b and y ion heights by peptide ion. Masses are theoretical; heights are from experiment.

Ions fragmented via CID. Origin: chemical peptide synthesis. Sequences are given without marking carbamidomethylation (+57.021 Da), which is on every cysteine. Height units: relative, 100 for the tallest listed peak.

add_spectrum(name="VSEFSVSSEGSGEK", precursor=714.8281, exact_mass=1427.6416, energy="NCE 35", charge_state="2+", ms2=[
    (276.155, 0.6, "y2"),
    (316.150, 4.1, "b3"),
    (333.177, 3.6, "y3"),
    (347.156, 0.1, "y7^2"),
    (390.672, 0.1, "y8^2"),
    (420.209, 4.5, "y4"),
    (440.206, 0.2, "y9^2"),
    (463.219, 7.6, "b4"),
    (477.230, 15.3, "y5"),
    (483.722, 0.6, "y10^2"),
    (550.251, 6.2, "b5"),
    (557.257, 1.8, "y11^2"),
    (606.273, 14.2, "y6"),
    (621.778, 10.4, "y12^2"),
    (649.319, 18.1, "b6"),
    (665.294, 4.9, "y13^2"),
    (693.305, 31.8, "y7"),
    (736.351, 2.7, "b7"),
    (780.337, 100.0, "y8"),
    (823.383, 2.0, "b8"),
    (879.405, 29.2, "y9"),
    (952.426, 4.7, "b9"),
    (966.437, 45.3, "y10"),
    (1009.447, 2.6, "b10"),
    (1096.479, 2.9, "b11"),
    (1113.506, 20.2, "y11"),
    (1153.501, 0.9, "b12"),
    (1242.548, 6.6, "y12"),
    (1282.543, 5.5, "b13"),
    (1329.580, 1.7, "y13")
])

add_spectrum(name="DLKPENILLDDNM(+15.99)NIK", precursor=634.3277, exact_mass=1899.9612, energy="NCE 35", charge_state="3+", ms2=[
    (179.110, 0.1, "b3^2"),
    (229.118, 3.0, "b2"),
    (260.197, 3.0, "y2"),
    (261.141, 0.9, "y4^2"),
    (292.158, 0.1, "b5^2"),
    (318.163, 0.8, "y5^2"),
    (349.179, 1.3, "b6^2"),
    (357.213, 13.5, "b3"),
    (374.240, 6.4, "y3"),
    (375.676, 2.7, "y6^2"),
    (405.721, 15.3, "b7^2"),
    (433.190, 6.3, "y7^2"),
    (454.266, 4.3, "b4"),
    (462.263, 69.8, "b8^2"),
    (521.275, 6.8, "y4"),
    (576.319, 13.2, "b10^2"),
    (583.309, 4.3, "b5"),
    (602.816, 2.6, "y10^2"),
    (659.837, 0.9, "y11^2"),
    (690.854, 2.7, "b12^2"),
    (697.352, 17.6, "b6"),
    (724.359, 0.5, "y12^2"),
    (750.345, 27.8, "y6"),
    (764.372, 6.7, "b13^2"),
    (772.885, 4.4, "y13^2"),
    (810.436, 68.6, "b7"),
    (821.393, 9.5, "b14^2"),
    (836.932, 5.4, "y14^2"),
    (865.372, 100.0, "y7"),
    (877.935, 97.0, "b15^2"),
    (893.474, 0.7, "y15^2"),
    (923.520, 51.7, "b8"),
    (978.456, 65.5, "y8"),
    (1036.604, 5.6, "b9"),
    (1091.540, 6.2, "y9"),
    (1151.631, 0.9, "b10"),
    (1266.658, 0.3, "b11"),
    (1318.667, 0.1, "y11"),
    (1380.701, 0.1, "b12")
])

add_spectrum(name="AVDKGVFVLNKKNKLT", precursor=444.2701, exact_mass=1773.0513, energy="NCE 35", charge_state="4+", ms2=[
    (171.113, 2.5, "b2"),
    (233.150, 0.8, "y2"),
    (236.132, 0.1, "b5^2"),
    (244.497, 0.6, "y6^3"),
    (285.666, 0.7, "b6^2"),
    (286.140, 0.7, "b3"),
    (302.195, 0.4, "y5^2"),
    (320.206, 0.5, "y8^3"),
    (353.229, 3.1, "y9^3"),
    (359.200, 0.7, "b7^2"),
    (361.245, 0.1, "y3"),
    (366.242, 0.1, "y6^2"),
    (391.233, 0.4, "b11^3"),
    (402.252, 14.1, "y10^3"),
    (408.734, 0.8, "b8^2"),
    (414.235, 3.1, "b4"),
    (423.264, 3.1, "y7^2"),
    (433.931, 0.4, "b12^3"),
    (435.275, 10.5, "y11^3"),
    (454.282, 0.2, "y12^3"),
    (465.276, 0.3, "b9^2"),
    (471.256, 2.0, "b5"),
    (471.945, 0.3, "b13^3"),
    (475.287, 0.2, "y4"),
    (479.806, 16.2, "y8^2"),
    (496.980, 2.2, "y13^3"),
    (514.644, 1.8, "b14^3"),
    (529.340, 17.2, "y9^2"),
    (535.323, 100.0, "y14^3"),
    (552.338, 3.0, "b15^3"),
    (568.345, 21.6, "y15^3"),
    (570.325, 6.6, "b6"),
    (586.345, 0.3, "b11^2"),
    (602.874, 13.5, "y10^2"),
    (603.382, 13.5, "y5"),
    (650.393, 0.1, "b12^2"),
    (652.408, 0.5, "y11^2"),
    (680.919, 4.6, "y12^2"),
    (707.414, 0.1, "b13^2"),
    (717.393, 3.4, "b7"),
    (731.477, 0.1, "y6"),
    (744.967, 0.2, "y13^2"),
    (771.462, 0.1, "b14^2"),
    (802.480, 0.1, "y14^2"),
    (816.461, 0.3, "b8"),
    (845.520, 0.1, "y7"),
    (929.545, 0.1, "b9"),
    (958.604, 0.1, "y8")
])

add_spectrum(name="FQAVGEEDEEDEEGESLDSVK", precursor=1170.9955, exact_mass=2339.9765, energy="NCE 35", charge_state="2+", ms2=[
    (333.213, 2.5, "y3"),
    (347.171, 9.1, "b3"),
    (446.240, 11.6, "b4"),
    (448.240, 13.1, "y4"),
    (503.261, 2.6, "b5"),
    (561.324, 7.1, "y5"),
    (604.270, 1.5, "y11^2"),
    (632.304, 7.1, "b6"),
    (648.356, 47.1, "y6"),
    (668.791, 0.3, "y12^2"),
    (733.312, 1.5, "y13^2"),
    (761.346, 7.8, "b7"),
    (777.399, 8.9, "y7"),
    (790.826, 0.1, "y14^2"),
    (834.420, 73.7, "y8"),
    (855.347, 1.0, "y15^2"),
    (876.373, 11.5, "b8"),
    (948.379, 8.2, "y17^2"),
    (963.463, 42.4, "y9"),
    (997.913, 35.7, "y18^2"),
    (1005.416, 11.3, "b9"),
    (1033.432, 71.8, "y19^2"),
    (1092.505, 36.0, "y10"),
    (1134.459, 15.4, "b10"),
    (1207.532, 53.8, "y11"),
    (1249.485, 21.6, "b11"),
    (1336.575, 35.4, "y12"),
    (1378.528, 13.7, "b12"),
    (1465.618, 31.2, "y13"),
    (1507.571, 24.4, "b13"),
    (1564.592, 6.0, "b14"),
    (1580.645, 43.0, "y14"),
    (1693.635, 22.9, "b15"),
    (1709.687, 42.4, "y15"),
    (1780.667, 5.2, "b16"),
    (1838.730, 11.0, "y16"),
    (1893.751, 7.9, "b17"),
    (1895.751, 100.0, "y17"),
    (1994.820, 17.4, "y18")
])

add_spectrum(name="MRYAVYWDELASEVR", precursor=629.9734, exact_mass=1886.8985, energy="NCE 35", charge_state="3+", ms2=[
    (202.119, 0.4, "y3^2"),
    (226.110, 0.4, "b3^2"),
    (274.187, 12.1, "y2"),
    (281.153, 0.7, "y5^2"),
    (288.149, 2.2, "b2"),
    (311.163, 1.6, "b5^2"),
    (337.695, 4.0, "y6^2"),
    (392.694, 3.3, "b6^2"),
    (402.217, 3.9, "y7^2"),
    (403.230, 26.8, "y3"),
    (451.212, 2.4, "b3"),
    (485.734, 9.1, "b7^2"),
    (490.262, 93.1, "y4"),
    (522.249, 4.6, "b4"),
    (543.247, 34.9, "b8^2"),
    (552.770, 15.4, "y9^2"),
    (561.299, 97.9, "y5"),
    (607.769, 39.2, "b9^2"),
    (621.318, 43.2, "b5"),
    (634.301, 1.8, "y10^2"),
    (664.311, 90.5, "b10^2"),
    (674.383, 29.6, "y6"),
    (699.829, 100.0, "b11^2"),
    (719.354, 0.8, "y12^2"),
    (743.345, 33.4, "b12^2"),
    (784.381, 16.8, "b6"),
    (800.886, 4.9, "y13^2"),
    (803.426, 11.4, "y7"),
    (807.867, 28.3, "b13^2"),
    (857.401, 23.9, "b14^2"),
    (878.936, 3.3, "y14^2"),
    (918.453, 15.1, "y8"),
    (970.460, 7.0, "b7"),
    (1085.487, 4.5, "b8"),
    (1104.532, 3.3, "y9"),
    (1214.530, 5.2, "b9"),
    (1267.595, 0.3, "y10"),
    (1327.614, 0.6, "b10"),
    (1398.651, 0.2, "b11")
])

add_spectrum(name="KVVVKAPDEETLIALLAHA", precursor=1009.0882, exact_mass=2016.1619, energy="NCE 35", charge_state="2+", ms2=[
    (298.151, 2.2, "y3"),
    (327.239, 4.6, "b3"),
    (411.235, 4.8, "y4"),
    (426.307, 16.7, "b4"),
    (483.785, 0.3, "b9^2"),
    (524.319, 5.0, "y5"),
    (526.311, 1.9, "y10^2"),
    (548.306, 0.2, "b10^2"),
    (554.402, 20.6, "b5"),
    (590.832, 0.7, "y11^2"),
    (595.356, 9.6, "y6"),
    (598.830, 1.0, "b11^2"),
    (625.440, 33.1, "b6"),
    (648.346, 0.3, "y12^2"),
    (655.372, 1.4, "b12^2"),
    (696.872, 3.1, "y13^2"),
    (708.440, 4.6, "y7"),
    (711.914, 1.7, "b13^2"),
    (722.492, 1.0, "b7"),
    (732.391, 1.7, "y14^2"),
    (747.432, 8.9, "b14^2"),
    (796.438, 7.6, "y15^2"),
    (803.974, 13.2, "b15^2"),
    (821.524, 3.0, "y8"),
    (837.519, 12.1, "b8"),
    (860.516, 5.7, "b16^2"),
    (896.035, 23.2, "b17^2"),
    (922.572, 6.5, "y9"),
    (945.041, 13.1, "y18^2"),
    (966.562, 6.1, "b9"),
    (1051.615, 4.9, "y10"),
    (1095.604, 7.3, "b10"),
    (1180.657, 14.4, "y11"),
    (1196.652, 2.1, "b11"),
    (1295.684, 4.4, "y12"),
    (1309.736, 5.3, "b12"),
    (1392.737, 100.0, "y13"),
    (1422.820, 11.6, "b13"),
    (1463.774, 55.5, "y14"),
    (1493.857, 6.4, "b14"),
    (1591.869, 17.6, "y15"),
    (1606.941, 7.9, "b15"),
    (1690.937, 5.2, "y16"),
    (1720.026, 9.3, "b16"),
    (1790.006, 0.8, "y17"),
    (1791.063, 19.9, "b17"),
    (1889.074, 0.2, "y18")
])